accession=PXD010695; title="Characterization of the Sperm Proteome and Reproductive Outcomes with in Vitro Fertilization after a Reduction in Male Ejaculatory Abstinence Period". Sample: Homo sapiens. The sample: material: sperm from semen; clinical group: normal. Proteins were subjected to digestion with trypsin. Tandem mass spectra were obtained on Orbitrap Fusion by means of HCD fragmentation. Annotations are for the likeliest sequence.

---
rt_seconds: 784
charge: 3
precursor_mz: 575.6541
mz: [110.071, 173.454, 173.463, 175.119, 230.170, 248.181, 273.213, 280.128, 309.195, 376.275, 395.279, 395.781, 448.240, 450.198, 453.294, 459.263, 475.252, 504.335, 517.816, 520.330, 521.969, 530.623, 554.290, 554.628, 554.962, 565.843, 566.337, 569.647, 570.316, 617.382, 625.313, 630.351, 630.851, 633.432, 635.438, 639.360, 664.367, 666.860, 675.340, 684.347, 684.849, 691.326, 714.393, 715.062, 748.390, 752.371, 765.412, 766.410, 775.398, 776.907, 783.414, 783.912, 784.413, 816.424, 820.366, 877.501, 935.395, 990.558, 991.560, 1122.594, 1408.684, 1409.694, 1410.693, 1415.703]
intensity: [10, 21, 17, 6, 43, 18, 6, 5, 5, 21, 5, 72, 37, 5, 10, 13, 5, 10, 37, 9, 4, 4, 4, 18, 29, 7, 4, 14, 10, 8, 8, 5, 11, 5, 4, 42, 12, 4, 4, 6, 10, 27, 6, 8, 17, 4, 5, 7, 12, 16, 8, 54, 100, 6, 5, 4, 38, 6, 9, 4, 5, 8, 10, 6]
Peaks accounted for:
376.275	y1
395.781	y3^2
453.294	y4^2
517.816	y5^2
639.360	y7^2
448.240	b1
691.326	b3
820.366	b4
935.395	b5
675.340	b7^2
630.351	y7-18^2
630.851	y7-17^2
569.647	parent-18^3
230.170	whole tag
ID: (tmt)-W(diox)QDEDGK(tmt)K(tmt) (90%)
Modified residues: a TMT 6/10/11-plex tag on the N-terminus, dioxidation on W1, a TMT 6/10/11-plex tag on K7 and a TMT 6/10/11-plex tag on K8 | Precursor error: +3.2 ppm | Matched intensity: 39% | Bond coverage: 5 of 7 | Order not shown by the fragments: Q2-D3, G6-K7